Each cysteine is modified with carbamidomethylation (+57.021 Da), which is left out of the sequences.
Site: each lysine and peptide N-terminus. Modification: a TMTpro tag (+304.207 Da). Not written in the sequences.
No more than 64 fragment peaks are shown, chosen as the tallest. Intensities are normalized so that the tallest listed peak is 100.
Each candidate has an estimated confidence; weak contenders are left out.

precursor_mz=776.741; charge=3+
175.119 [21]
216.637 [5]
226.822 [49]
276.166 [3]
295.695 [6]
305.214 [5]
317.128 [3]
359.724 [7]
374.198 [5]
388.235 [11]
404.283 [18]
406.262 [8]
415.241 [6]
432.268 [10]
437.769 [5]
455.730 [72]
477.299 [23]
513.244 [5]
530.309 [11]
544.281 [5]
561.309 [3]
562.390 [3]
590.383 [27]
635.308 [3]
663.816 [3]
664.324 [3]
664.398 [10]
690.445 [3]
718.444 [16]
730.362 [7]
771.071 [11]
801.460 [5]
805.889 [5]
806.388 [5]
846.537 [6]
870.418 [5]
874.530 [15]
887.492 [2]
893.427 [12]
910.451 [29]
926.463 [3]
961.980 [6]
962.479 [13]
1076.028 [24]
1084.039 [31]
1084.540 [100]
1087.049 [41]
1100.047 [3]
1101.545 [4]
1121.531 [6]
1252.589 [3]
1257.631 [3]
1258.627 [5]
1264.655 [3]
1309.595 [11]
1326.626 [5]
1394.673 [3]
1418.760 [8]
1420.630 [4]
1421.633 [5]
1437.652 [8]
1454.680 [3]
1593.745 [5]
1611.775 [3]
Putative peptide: TALQGVQGMLDYWETRR, 99%
Molecular formula: C96[13C]7H163N27[15N]2O30S | Matched intensity: 51% | Bonds covered: 13 of 16 | From protein: Putative transcriptional regulator (Bd2155, Q6ML63) | Neutral mass: 2327.201 Da | Residues the ladder does not order: G5-V6, M9-L10, T15-R16
Ions assigned:
m/z 175.119: y1
m/z 432.268: y3
m/z 216.637: y3²⁺
m/z 561.309: y4
m/z 374.198: y5²⁺
m/z 910.451: y6
m/z 455.730: y6²⁺
m/z 513.244: y7²⁺
m/z 635.308: y9²⁺
m/z 1326.626: y10
m/z 663.816: y10²⁺
m/z 1454.680: y11
m/z 805.889: y13²⁺
m/z 926.463: y15²⁺
m/z 961.980: y16²⁺
m/z 406.262: b1
m/z 477.299: b2
m/z 590.383: b3
m/z 718.444: b4
m/z 874.530: b6
m/z 1418.760: b11
m/z 415.241: y3-NH3
m/z 544.281: y4-NH3
m/z 730.362: y5-NH3
m/z 893.427: y6-NH3
m/z 1121.531: y8-NH3
m/z 1309.595: y10-NH3
m/z 1437.652: y11-NH3
m/z 1593.745: y13-NH3
m/z 562.390: a3
m/z 690.445: a4
m/z 846.537: a6
m/z 771.071: precursor-NH3³⁺
m/z 317.128: internal-QGM
m/z 305.214: intact tag
m/z 664.324: y10²⁺ M+1
m/z 806.388: y13²⁺ M+1
m/z 962.479: y16²⁺ M+1

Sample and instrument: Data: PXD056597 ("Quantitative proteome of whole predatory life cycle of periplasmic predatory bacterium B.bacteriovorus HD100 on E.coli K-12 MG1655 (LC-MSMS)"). Sample origin: Bdellovibrio bacteriovorus HD100. Sample conditions: strain: HD100 and K-12 MG1655; material: cell pellet; genotype: wild type; medium: Ca/HEPES buffer. The protease used was trypsin. Source instrument: Orbitrap Fusion Lumos.